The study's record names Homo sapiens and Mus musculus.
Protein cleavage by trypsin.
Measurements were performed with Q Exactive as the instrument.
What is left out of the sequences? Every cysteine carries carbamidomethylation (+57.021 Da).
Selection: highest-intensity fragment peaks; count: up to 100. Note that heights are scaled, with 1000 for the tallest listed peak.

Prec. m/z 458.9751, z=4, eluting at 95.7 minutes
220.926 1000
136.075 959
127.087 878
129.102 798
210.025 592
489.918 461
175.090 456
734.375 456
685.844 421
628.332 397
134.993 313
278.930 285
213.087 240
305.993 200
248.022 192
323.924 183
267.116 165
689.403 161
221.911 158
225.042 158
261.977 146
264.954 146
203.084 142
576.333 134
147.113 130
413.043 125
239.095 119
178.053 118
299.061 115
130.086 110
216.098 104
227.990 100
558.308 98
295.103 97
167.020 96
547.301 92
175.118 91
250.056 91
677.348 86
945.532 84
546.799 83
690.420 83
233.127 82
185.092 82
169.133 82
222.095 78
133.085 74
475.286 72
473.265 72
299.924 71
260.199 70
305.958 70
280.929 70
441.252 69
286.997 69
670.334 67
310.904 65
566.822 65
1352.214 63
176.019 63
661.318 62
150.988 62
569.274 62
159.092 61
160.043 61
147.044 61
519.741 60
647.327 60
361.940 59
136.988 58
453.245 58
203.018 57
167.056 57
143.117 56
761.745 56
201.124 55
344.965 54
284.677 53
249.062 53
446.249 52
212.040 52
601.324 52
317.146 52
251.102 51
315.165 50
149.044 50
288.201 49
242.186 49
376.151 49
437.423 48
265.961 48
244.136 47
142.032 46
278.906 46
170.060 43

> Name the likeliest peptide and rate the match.
AMYPDYFAKREQWK - 99%

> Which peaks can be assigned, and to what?
136.075 -> imm Y, 129.102 -> y1-H2O, 489.918 -> y11+++, 175.090 -> a2, 734.375 -> y11++, 685.844 -> y10++, 628.332 -> y9++, 203.084 -> b2, 147.113 -> y1, 130.086 -> y1-NH3, 547.301 -> y8++ 13C, 945.532 -> y7, 546.799 -> y8++, 473.265 -> y7++, 159.092 -> imm W, 376.151 -> int YPD

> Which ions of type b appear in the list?
b2.

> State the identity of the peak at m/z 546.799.
m/z 546.799: y8++, the last 8 residues (FAKREQWK), charge 2+.